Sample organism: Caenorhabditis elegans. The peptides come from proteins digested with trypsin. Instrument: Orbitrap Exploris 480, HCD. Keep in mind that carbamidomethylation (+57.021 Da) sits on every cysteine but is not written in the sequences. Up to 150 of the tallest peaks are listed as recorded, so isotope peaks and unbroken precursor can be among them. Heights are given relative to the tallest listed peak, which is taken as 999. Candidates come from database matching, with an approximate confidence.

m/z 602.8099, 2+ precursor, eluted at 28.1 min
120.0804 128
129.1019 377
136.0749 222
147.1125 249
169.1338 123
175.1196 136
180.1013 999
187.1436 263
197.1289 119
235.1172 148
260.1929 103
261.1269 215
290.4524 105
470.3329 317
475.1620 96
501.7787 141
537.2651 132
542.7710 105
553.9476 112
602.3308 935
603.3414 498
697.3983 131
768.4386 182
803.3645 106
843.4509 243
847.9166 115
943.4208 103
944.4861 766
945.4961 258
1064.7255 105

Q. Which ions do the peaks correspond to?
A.
- y1-H2O, 129.1019
- y1, 147.1125
- b2-CH4SO, 197.1289
- y2, 260.1929
- b2, 261.1269
- y4, 470.3329
- y9-H2O²⁺, 537.2651
- y7, 843.4509
- y8, 944.4861
- y8 M+1, 945.4961

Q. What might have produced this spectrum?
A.
#1 IM[Oxidation]TDEEPIIK (confident, 99%)

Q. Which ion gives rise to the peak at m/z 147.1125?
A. m/z 147.1125 is y1: the last residue (K), charge 1+.

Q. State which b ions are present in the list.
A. b2.

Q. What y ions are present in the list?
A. y1, y2, y4, y7 and y8.

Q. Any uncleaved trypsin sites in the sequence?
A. Missed sites: 0.